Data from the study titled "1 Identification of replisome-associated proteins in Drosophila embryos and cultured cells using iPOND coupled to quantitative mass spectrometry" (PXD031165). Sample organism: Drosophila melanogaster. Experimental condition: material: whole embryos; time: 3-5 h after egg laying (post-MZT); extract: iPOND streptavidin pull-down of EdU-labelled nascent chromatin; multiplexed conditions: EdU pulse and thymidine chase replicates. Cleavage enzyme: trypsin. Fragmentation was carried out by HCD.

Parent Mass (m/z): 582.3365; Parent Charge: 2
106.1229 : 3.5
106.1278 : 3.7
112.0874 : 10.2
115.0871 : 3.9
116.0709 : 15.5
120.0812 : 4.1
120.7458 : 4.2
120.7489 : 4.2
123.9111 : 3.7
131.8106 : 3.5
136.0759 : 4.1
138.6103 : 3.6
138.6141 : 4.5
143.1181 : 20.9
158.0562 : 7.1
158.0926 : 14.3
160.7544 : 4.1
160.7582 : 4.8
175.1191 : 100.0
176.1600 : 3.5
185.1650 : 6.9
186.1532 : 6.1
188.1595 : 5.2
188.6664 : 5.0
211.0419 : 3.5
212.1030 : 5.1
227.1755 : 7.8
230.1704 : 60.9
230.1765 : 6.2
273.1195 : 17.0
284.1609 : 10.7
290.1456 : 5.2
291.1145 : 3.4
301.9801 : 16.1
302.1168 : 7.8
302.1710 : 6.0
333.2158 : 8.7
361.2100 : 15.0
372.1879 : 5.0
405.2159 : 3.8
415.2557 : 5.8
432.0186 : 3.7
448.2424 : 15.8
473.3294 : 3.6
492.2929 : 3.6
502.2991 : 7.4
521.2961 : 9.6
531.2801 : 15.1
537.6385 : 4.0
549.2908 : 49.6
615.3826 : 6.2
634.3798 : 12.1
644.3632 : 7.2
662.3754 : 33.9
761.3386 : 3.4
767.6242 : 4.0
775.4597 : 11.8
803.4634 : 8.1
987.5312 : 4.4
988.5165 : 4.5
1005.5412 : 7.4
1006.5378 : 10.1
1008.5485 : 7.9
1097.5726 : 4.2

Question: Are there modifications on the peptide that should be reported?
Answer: Yes, the following: a TMT 6/10/11-plex tag on the N-terminus.

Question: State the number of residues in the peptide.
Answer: 8 amino acid residues.

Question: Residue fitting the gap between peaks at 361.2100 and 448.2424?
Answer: The difference is 87.0324, which corresponds to serine (S), residue mass 87.0320.

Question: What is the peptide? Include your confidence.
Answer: [TMT6plex]-MSTILVDR, confident

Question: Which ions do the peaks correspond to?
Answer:
  112.0874 imm(R-NH3)
  158.0926 y1-NH3
  175.1191 y1
  227.1755 IL internal
  230.1704 cleaved tag
  273.1195 y2-NH3
  284.1609 STI-H2O internal
  290.1456 y2
  302.1710 STI internal
  333.2158 a1
  361.2100 b1
  372.1879 y3-NH3
  415.2557 STIL internal
  448.2424 b2
  502.2991 y4
  521.2961 a3
  531.2801 b3-H2O
  549.2908 b3
  615.3826 y5
  634.3798 a4
  644.3632 b4-H2O
  662.3754 b4
  775.4597 b5
  803.4634 y7

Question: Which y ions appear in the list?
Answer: y1, y2, y4, y5 and y7.

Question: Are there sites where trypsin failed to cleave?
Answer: No.

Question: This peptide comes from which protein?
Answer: Probable DNA mismatch repair protein Msh6 (Msh6, Q9VUM0), residues 324 to 331.

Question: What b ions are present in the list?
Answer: b1, b2, b3, b4 and b5.